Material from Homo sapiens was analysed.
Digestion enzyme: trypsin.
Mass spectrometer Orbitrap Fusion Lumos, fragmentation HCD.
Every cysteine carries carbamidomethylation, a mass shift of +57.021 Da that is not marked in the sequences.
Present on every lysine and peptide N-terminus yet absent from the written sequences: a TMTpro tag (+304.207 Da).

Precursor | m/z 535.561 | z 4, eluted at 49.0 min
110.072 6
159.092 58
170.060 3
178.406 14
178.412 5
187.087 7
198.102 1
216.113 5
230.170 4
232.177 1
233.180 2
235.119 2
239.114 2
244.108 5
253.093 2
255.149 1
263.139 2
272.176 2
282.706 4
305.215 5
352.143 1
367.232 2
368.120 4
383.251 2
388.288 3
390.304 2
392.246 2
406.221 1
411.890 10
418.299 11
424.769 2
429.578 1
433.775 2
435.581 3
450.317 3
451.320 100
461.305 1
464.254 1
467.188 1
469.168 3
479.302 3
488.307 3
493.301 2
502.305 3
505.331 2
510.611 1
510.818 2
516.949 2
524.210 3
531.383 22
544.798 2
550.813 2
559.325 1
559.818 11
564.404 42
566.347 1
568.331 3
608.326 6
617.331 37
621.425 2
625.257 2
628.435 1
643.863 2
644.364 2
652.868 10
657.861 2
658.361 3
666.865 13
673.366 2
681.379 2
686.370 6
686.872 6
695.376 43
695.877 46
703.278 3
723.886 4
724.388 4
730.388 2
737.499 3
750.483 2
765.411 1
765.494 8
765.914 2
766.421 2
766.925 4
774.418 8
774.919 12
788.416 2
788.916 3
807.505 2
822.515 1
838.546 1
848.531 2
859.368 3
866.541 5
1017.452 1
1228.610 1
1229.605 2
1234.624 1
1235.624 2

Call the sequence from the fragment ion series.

Precursor (4+) at m/z 535.561: neutral mass 2138.215 Da.

With water plus a proton (19.018) as the starting point, the y ladder from the C-terminus reads:
y1 451.320: +432.302 = K(+304.21)
y2 564.404: +113.084 = L/I
y3 750.483: +186.079 = W
y4 807.505: +57.022 = G
Whole peptide (MH+) minus the last y ion: 1331.72 = a gap, not read here

We read the b series from the N-terminus, starting from a proton (1.007):
b1 418.299: +417.292 = L/I with the terminal +304.21
b2 531.383: +113.084 = L/I
b3 628.435: +97.052 = P
b4 765.494: +137.059 = H
b5 866.541: +101.047 = T

Given the precursor mass, the b ion at 866.541 and the y ion at 807.505 break bonds that are 466.18 apart: a gap, not read here

Reading, N- to C-terminus: LLPHT(466.18 Da)GWLK (unresolved stretches are given as masses). L = Leu or Ile.

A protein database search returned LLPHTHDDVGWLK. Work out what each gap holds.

HDDV accounts for the 466.18 gap (calc. 466.181).
Peptide mass: 2138.213 Da (calculated).

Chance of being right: 0.99
Peak identities: imm H at 110.072; imm W at 159.092; int(GW-CO) at 216.113; int(PH) at 235.119; int(HT) at 239.114; int(GW) at 244.108; int(HD) at 253.093; y2 2+ at 282.706; intact tag at 305.215; y3-NH3 2+ at 367.232; int(HDD) at 368.120; b4 2+ at 383.251; a1 at 390.304; b8 3+ at 411.890; b1 at 418.299; b5-H2O 2+ at 424.769; b5 2+ at 433.775; y1 at 451.320; int(HDDV) at 467.188; int(THDD) at 469.168; b6-H2O 2+ at 493.301; b6 2+ at 502.305; b2 at 531.383; b7-H2O 2+ at 550.813; b7 2+ at 559.818; y2 at 564.404; b8-H2O 2+ at 608.326; b8 2+ at 617.331; b3 at 628.435; b9-H2O 2+ at 657.861; b9-H2O 2+ isotope at 658.361; b9 2+ at 666.865; b10-H2O 2+ at 686.370; b10-H2O 2+ isotope at 686.872; b10 2+ at 695.376; b10 2+ isotope at 695.877; int(PHTHDD) at 703.278; a4 at 737.499; y3 at 750.483; b4 at 765.494; b11 2+ at 788.416; b11 2+ isotope at 788.916; y4 at 807.505; a5 at 838.546; b5-H2O at 848.531; b5 at 866.541